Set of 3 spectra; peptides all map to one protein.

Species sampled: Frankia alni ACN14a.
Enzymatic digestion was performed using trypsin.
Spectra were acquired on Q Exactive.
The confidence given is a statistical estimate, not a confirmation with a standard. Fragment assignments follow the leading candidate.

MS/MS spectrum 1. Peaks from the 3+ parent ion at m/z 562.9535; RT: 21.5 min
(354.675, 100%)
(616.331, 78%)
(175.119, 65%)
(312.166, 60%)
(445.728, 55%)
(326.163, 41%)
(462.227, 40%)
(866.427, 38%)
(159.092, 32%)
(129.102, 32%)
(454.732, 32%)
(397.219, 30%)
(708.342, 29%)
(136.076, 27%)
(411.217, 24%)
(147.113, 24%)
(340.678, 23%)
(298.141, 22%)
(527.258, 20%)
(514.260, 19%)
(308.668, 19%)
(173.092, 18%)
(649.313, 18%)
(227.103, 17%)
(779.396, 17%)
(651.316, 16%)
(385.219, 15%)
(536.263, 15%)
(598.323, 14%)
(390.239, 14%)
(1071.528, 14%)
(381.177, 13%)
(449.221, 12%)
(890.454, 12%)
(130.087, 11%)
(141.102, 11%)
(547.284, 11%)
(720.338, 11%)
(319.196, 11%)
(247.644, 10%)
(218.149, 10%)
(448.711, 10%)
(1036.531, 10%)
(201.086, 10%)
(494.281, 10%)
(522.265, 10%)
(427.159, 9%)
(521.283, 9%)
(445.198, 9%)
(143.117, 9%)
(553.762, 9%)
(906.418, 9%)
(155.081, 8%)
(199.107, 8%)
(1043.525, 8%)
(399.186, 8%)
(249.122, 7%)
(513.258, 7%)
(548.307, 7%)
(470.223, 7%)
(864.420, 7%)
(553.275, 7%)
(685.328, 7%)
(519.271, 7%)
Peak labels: y1 +K at 147.113; y2 +A at 218.149; y3 +T at 319.196; y4 +A at 390.239; y5 +E at 519.271; y6 +P at 616.331; y6++ at 308.668; y7 +Y at 779.396; y8 +S at 866.427; y10 +GL at 1036.531; b3 +LRD at 385.219; b4 +E at 514.260; b5 +H at 651.316; b5++ at 326.163; b6 +G at 708.342; b6++ at 354.675; b7++ +L at 411.217; b8++ +S at 454.732; b9 +Y at 1071.528; b9++ at 536.263; b11++ +PE at 649.313; y1-H2O at 129.102; y1-NH3 at 130.087; y6-H2O at 598.323; b4-NH3++ at 249.122; b8-H2O at 890.454; b8-H2O++ at 445.728; b9-H2O++ at 527.258; a9 at 1043.525; int AT-H2O at 155.081; int AT at 173.092; int PE-CO at 199.107; int EA at 201.086; int PE at 227.103; int PEA at 298.141; int PEAT at 399.186; int PEATA at 470.223; immonium Y at 136.076
Proposed peptide: LRDEHGLSYPEATAK (confidence 0.99)

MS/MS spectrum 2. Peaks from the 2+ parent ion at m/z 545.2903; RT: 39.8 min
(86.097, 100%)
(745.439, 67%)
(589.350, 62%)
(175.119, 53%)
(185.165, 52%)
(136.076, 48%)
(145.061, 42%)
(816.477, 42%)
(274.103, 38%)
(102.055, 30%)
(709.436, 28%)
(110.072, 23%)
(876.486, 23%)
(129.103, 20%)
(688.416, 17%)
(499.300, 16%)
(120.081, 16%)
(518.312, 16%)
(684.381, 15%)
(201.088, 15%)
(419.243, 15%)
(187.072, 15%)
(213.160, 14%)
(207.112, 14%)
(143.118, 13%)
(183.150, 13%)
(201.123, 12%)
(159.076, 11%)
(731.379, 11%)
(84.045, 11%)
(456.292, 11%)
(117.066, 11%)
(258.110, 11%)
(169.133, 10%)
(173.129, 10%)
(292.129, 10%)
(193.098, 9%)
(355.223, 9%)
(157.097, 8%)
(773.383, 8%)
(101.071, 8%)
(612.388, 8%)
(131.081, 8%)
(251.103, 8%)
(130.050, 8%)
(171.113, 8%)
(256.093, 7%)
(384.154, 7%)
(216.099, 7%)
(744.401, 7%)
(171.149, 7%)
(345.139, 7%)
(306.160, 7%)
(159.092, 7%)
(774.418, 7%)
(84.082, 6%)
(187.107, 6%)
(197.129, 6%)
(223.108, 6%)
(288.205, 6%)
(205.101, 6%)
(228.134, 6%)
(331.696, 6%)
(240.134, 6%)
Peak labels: y1 +R at 175.119; y2 +M at 306.160; y3 +L at 419.243; y4 +V at 518.312; y5 +A at 589.350; y6 +V at 688.416; y7 +G at 745.439; y8 +A at 816.477; b2 +SG at 145.061; b3 +E at 274.103; b4 +A at 345.139; b3-H2O at 256.093; b5-H2O at 384.154; a2 at 117.066; int GV-CO at 129.103; int VA-CO at 143.118; int GV at 157.097; int GE-CO at 159.076; int VA at 171.113; int VL-CO at 185.165; int GE at 187.072; int EA at 201.088; int VL at 213.160; int AGV at 228.134; int GEA at 258.110; immonium E-H2O at 84.045; immonium L/I at 86.097; immonium E at 102.055
Proposed peptide: SGEAGVAVLMR (confidence 0.99)

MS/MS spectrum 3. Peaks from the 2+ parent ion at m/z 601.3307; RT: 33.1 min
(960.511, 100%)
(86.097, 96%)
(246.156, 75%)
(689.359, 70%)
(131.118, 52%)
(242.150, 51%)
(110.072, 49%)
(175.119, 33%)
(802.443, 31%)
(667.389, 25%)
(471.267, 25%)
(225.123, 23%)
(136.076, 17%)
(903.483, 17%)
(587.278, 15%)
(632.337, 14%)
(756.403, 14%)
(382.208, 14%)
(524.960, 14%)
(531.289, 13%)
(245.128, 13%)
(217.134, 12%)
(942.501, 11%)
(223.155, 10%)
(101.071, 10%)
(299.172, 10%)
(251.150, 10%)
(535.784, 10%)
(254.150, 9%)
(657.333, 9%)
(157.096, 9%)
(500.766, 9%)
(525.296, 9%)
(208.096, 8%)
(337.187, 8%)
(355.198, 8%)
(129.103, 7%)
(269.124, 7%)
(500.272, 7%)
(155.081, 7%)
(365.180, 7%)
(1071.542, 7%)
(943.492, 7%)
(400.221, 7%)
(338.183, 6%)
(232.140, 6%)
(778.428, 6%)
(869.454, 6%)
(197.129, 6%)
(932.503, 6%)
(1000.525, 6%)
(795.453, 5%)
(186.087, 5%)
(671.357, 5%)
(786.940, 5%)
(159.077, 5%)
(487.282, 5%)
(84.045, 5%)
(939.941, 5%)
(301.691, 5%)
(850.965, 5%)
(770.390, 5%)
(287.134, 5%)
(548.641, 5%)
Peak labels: y1 +R at 175.119; y2 +A at 246.156; y5 +GLD at 531.289; y6 +T at 632.337; y7 +G at 689.359; y8 +I at 802.443; y9 +T at 903.483; y10 +G at 960.511; b2 +LQ at 242.150; b3 +G at 299.172; b4 +T at 400.221; y10-H2O at 942.501; y10-NH3 at 943.492; y11-NH3 at 1071.542; y11-H2O++ at 535.784; b2-NH3 at 225.123; b4-H2O at 382.208; int GT at 159.077; int QG at 186.087; int QGT-H2O at 269.124; int QGT at 287.134; immonium Q-NH3 at 84.045; immonium L/I at 86.097; immonium Q at 101.071
Proposed peptide: LQGTIGTGLDAR (confidence 0.99)
Probably mixed in: HLDLYQVHQPNPAIR, 3+, precursor 600.99. Ions: b2 at 251.150; y6 at 667.389; y7 at 795.453; b7 at 869.454; y8 at 932.503

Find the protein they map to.
Helicase C-terminal domain-containing protein (FRAAL0262, Q0RU06).

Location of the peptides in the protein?
LRDEHGLSYPEATAK (471-485), LQGTIGTGLDAR (555-566), SGEAGVAVLMR (567-577).

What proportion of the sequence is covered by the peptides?
38 of the 1340 residues, or 3%.